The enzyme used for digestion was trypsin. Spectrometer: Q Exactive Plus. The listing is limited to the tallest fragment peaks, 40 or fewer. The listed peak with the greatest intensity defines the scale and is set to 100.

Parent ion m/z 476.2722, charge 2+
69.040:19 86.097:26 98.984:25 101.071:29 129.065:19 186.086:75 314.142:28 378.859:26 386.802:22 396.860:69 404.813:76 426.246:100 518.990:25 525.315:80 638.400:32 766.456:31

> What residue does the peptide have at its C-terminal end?
Arginine, written R.

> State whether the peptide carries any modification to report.
No modifications to list.

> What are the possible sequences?
GQQIVGPPR (0.99)

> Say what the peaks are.
86.097 -> imm(L/I); 101.071 -> imm(Q); 186.086 -> b2+; 314.142 -> b3+; 426.246 -> y4+; 525.315 -> y5+; 638.400 -> y6+; 766.456 -> y7+